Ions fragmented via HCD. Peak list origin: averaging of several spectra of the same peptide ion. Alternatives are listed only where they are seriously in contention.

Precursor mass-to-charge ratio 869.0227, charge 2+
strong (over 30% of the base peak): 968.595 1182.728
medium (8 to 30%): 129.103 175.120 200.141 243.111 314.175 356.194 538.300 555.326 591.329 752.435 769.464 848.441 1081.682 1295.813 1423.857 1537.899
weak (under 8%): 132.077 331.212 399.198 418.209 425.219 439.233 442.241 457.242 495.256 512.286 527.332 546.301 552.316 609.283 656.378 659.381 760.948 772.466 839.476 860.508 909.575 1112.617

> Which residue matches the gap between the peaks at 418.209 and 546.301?
The gap is 128.092, which matches lysine (K), residue mass 128.095.

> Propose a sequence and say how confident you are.
AKNQITLPVILKNER
Probability correct: 0.99

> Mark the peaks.
175.120 -> y1, 200.141 -> b2, 243.111 -> internal-NQ, 356.194 -> internal-NQI, 418.209 -> y3, 425.219 -> b4-NH3, 442.241 -> b4, 457.242 -> internal-NQIT, 527.332 -> a5, 538.300 -> b5-NH3, 546.301 -> y4, 555.326 -> b5, 656.378 -> b6, 659.381 -> y5, 752.435 -> b7-NH3, 760.948 -> y13-NH3^2+, 769.464 -> b7, 772.466 -> y6, 860.508 -> precursor-NH3^2+, 968.595 -> y8, 1081.682 -> y9, 1182.728 -> y10, 1295.813 -> y11, 1423.857 -> y12, 1537.899 -> y13

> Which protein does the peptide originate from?
Hydroxyacylglutathione hydrolase GloB (gloB, P0AC84), residues 197 to 211.

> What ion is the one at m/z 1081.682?
That peak, m/z 1081.682, is y9: the last 9 residues (LPVILKNER), charge 1+.